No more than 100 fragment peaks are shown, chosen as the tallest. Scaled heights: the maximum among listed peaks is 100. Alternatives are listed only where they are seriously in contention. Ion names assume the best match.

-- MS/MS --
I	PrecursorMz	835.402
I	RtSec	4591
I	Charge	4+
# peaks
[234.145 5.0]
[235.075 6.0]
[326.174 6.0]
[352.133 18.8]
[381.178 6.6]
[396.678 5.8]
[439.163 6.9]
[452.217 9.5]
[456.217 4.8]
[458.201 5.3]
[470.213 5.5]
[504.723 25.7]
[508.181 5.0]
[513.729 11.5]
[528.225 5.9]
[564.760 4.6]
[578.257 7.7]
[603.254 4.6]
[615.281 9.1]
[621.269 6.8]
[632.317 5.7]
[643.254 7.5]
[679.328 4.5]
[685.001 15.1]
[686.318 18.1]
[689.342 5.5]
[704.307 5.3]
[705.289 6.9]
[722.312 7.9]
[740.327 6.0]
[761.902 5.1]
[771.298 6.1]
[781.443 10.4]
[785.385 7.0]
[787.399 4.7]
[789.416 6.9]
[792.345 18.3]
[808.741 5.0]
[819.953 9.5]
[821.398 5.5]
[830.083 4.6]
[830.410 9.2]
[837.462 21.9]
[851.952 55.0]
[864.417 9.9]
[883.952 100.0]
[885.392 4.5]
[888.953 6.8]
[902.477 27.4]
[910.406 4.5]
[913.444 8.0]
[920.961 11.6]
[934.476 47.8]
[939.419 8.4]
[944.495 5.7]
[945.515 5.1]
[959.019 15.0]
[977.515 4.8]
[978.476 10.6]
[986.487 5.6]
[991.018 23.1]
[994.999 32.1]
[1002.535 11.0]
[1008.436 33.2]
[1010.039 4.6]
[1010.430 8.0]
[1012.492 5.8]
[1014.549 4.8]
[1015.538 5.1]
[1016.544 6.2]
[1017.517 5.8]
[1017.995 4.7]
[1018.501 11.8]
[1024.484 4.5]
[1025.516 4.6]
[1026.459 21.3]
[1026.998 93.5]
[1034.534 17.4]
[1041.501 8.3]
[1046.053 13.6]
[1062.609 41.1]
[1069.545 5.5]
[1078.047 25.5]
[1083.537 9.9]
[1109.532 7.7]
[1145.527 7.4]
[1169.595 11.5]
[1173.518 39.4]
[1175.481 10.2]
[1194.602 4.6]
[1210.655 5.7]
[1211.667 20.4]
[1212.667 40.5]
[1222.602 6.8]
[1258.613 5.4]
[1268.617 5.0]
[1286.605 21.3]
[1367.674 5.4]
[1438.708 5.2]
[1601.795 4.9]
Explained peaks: 234.145 y2, 686.318 y6, 785.385 y7, 913.444 y8, 1041.501 y9, 1169.595 y10, 864.417 y15^2, 920.961 y16^2, 978.476 y17^2, 1026.998 y18^2, 685.001 y18^3, 1083.537 y19^2, 1012.492 y27^3, 632.317 b5, 689.342 b6, 792.345 b7, 396.678 b7^2, 939.419 b8, 470.213 b8^2, 1026.459 b9, 513.729 b9^2, 1173.518 b10, 1286.605 b11, 1024.484 y9-17, 1017.995 y18-18^2, 1008.436 b9-18, 504.723 b9-18^2, 578.257 b10-18^2, 1222.602 b11-64, 1145.527 a10, 1258.613 a11, 326.174 int(LPD), 643.254 int(PDLSDD)
Matches:
1) M[+15.9949]RVTQGCFSFLPDLSDDQIKQQVSYAMSK | 0.99
PTMs: oxidation on M1 | Calculated mass: 3337.5781 Da | Explained intensity: 36% | Bond coverage: 17 of 28 | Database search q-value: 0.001 | From protein: Ribulose bisphosphate carboxylase small subunit (rbcS, P24395) | Species: Ectocarpus siliculosus | Neutral mass: 3337.579 Da | Order taken from the database: M1-R2, V3-Q5, S15-I19, S24-M27, S28-K29

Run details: Sample organism: Ectocarpus siliculosus. Conditions of this sample: strain: Ec32; material: histones from isolated nuclei; extract: acid-extracted histones, SDS-PAGE gel band, protease digest. Proteins were cut into peptides with trypsin. Mass spectrometer: Q Exactive HF-X. Fragmentation method: HCD.